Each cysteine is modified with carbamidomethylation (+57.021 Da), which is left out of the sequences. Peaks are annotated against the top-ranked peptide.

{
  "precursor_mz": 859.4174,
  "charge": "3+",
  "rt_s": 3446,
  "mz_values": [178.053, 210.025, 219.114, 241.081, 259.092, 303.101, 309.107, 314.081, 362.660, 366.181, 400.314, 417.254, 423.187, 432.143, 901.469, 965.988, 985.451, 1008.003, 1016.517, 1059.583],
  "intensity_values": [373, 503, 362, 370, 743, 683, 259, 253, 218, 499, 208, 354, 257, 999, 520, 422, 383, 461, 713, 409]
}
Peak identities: 417.254 y3; 1059.583 y9; 901.469 y16²⁺; 965.988 y17²⁺; 1016.517 y18²⁺; 303.101 b2; 432.143 b3; 1008.003 y18-NH3²⁺; 241.081 int. EE-H2O; 259.092 int. EE
ID: [Acetyl]-MEEITEGVNNMNLAVDTQKKNR
Confidence in the match: fairly high, 90%
Alternatives: none close
Mods: acetylation on the N-terminus
Elemental formula: C105H178N32O39S2
Calculated monoisotopic mass: 2575.2370 Da
Error: -2.6 ppm
Explained intensity: 63%
Bonds covered: 7 of 21
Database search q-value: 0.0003
From protein: Alba DNA/RNA-binding protein (IRP5, Q9LP53)

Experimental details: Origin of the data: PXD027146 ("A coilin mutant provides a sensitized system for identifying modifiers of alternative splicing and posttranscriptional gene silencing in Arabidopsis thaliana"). This sample is of Arabidopsis thaliana origin. Sample conditions: strain: Col-0; material: seedlings; time: 2 weeks old. Proteolysis: trypsin. Acquisition: HCD on Q Exactive.